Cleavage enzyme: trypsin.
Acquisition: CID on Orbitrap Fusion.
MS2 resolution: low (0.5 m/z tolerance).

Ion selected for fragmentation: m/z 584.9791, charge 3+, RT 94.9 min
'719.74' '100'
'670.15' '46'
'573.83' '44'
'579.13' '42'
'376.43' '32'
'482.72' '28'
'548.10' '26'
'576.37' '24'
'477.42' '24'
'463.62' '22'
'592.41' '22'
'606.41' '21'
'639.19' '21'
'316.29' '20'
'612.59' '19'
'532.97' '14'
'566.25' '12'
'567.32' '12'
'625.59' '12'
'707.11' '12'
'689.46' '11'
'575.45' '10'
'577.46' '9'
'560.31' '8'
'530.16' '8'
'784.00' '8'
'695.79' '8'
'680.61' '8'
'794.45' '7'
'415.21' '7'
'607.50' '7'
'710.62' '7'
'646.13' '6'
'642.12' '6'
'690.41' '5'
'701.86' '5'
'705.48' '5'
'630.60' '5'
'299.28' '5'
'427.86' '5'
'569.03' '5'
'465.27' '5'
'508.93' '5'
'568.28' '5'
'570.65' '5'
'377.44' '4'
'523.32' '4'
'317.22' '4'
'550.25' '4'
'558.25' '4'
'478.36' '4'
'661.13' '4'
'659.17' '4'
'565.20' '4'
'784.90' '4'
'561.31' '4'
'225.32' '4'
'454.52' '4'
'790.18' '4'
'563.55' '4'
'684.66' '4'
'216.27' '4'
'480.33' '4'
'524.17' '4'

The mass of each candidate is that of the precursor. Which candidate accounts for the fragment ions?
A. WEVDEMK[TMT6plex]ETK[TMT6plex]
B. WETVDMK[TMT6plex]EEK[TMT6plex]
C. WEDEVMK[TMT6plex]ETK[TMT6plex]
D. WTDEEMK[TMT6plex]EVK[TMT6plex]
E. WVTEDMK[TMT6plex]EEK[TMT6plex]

WEVDEMK[TMT6plex]ETK[TMT6plex], choice A. Number of matched b and y ions: 17 for A, 7 for B, 14 for C, 5 for D and 5 for E.

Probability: 0.99
Fragment annotation:
316.29 b2
376.43 y1
377.44 y1 isotope
415.21 b3
477.42 y2
478.36 y2 isotope
482.72 y4^2+
530.16 b4
548.10 y5^2+
579.13 precursor-H2O^3+
606.41 y3
607.50 y3 isotope
612.59 y6^2+
639.19 b8^2+
670.15 y7^2+
689.46 b9^2+
719.74 y8^2+
784.00 y9^2+